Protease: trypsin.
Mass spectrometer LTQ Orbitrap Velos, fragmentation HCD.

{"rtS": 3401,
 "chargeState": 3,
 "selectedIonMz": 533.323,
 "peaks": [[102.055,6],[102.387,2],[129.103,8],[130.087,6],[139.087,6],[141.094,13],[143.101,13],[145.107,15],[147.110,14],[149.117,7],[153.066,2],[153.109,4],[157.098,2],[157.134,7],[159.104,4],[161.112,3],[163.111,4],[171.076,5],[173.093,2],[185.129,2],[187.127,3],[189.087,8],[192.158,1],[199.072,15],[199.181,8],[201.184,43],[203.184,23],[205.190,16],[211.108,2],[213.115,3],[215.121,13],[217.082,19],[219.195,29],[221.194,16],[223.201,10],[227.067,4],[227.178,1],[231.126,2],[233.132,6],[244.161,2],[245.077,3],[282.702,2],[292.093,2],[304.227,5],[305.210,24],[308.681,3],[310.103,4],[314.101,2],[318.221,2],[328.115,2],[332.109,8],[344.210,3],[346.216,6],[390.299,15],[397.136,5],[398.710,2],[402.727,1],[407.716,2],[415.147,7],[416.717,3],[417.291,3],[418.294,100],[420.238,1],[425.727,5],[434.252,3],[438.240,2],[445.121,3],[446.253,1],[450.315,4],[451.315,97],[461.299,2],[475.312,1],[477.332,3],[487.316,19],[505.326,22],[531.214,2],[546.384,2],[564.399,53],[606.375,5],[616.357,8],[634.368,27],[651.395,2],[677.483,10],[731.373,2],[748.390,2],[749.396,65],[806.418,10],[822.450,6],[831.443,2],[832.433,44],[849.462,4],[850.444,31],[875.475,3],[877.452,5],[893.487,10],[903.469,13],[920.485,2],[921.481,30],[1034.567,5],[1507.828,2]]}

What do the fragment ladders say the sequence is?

The neutral mass is 1596.947 Da for the 3+ precursor at m/z 533.323.

For the y series, read from the C-terminus and start from water plus a proton (19.018):
y1 451.315: +432.297 = K(+304.21)
y2 564.399: +113.084 = L/I
y3 677.483: +113.084 = L/I
The gap from the last y ion to the whole peptide (MH+) is 920.47, which corresponds to an unread stretch

b series, read from the N-terminus, starting from a proton (1.007):
b1 418.294: +417.287 = L/I with the terminal +304.21
b2 505.326: +87.032 = S
b3 634.368: +129.042 = E
b4 749.396: +115.028 = D
b5 850.444: +101.048 = T
b6 921.481: +71.037 = A
b7 1034.567: +113.086 = L/I
From the last b ion to the whole peptide (MH+, less water): 545.38 = a gap that fits K(+304.21) + L/I (order open)

The peptide assignment is [iTRAQ8plex]-ISEDTAILK[iTRAQ8plex], for which the calculated mass is 1596.955 Da. Telling L from I takes more than these masses.

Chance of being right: 0.99
Identified fragments: 102.055 immonium E, 157.134 internal AI-CO, 173.093 internal TA, 185.129 internal AI, 189.087 internal SE-CO, 199.072 internal SE-H2O, 199.181 internal IL-CO, 217.082 internal SE, 227.067 internal ED-H2O, 227.178 internal IL, 245.077 internal ED, 282.702 y2++, 305.210 tag ion, 314.101 internal SED-H2O, 332.109 internal SED, 390.299 a1+, 418.294 b1+, 451.315 y1+, 477.332 a2+, 487.316 b2-H2O+, 505.326 b2+, 546.384 y2-H2O+, 564.399 y2+, 606.375 a3+, 616.357 b3-H2O+, 634.368 b3+, 677.483 y3+, 749.396 b4+, 822.450 a5+, 832.433 b5-H2O+, 850.444 b5+, 893.487 a6+, 903.469 b6-H2O+, 921.481 b6+, 1034.567 b7+